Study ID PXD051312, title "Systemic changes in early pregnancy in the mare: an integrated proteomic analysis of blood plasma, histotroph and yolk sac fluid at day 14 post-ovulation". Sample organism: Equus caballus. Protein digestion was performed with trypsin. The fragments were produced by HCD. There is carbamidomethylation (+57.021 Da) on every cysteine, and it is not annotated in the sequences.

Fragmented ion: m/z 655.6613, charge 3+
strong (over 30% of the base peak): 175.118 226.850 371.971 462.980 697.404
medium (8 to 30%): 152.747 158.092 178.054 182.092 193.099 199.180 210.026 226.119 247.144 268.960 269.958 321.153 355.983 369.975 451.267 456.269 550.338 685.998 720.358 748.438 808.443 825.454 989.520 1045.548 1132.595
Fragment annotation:
  175.118 y_1 +R
  451.267 y_3 +LY
  550.338 y_4 +V
  697.404 y_5 +F
  825.454 y_6 +Q
  1045.548 y_8 +GY
  1132.595 y_9 +S
  158.092 y_1-NH3
  321.153 y_2-NH3
  808.443 y_6-NH3
Sequences that fit:
- KYNQGNQSGYQFVLYR (90%)
PTMs: none; Molecular formula: C89H129N25O26; Error: +4.1 ppm; Explained intensity: 35%; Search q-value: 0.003; Organism: Equus caballus